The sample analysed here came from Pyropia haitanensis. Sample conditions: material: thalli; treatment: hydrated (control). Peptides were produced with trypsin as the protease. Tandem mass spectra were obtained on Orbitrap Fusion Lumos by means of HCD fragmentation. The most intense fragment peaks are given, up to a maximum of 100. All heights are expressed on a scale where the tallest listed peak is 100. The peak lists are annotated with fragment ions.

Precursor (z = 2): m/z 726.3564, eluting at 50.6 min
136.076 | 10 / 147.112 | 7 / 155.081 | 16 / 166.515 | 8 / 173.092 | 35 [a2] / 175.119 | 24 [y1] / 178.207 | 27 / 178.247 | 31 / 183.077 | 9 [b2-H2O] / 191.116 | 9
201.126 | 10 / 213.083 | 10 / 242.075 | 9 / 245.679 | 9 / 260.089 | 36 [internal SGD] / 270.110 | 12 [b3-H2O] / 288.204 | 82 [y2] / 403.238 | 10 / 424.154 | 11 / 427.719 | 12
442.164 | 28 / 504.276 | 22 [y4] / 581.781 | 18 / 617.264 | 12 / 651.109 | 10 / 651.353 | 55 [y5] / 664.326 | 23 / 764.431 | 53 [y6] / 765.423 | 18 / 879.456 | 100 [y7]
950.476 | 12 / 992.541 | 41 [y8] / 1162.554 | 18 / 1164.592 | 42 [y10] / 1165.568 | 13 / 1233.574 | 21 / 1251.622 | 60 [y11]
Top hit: EASGDLDLFTDIR [99%]
Mods: none
Chemical formula: C62H98N16O24
Monoisotopic mass: 1450.6940 Da
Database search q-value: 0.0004
Measured neutral mass: 1450.698 Da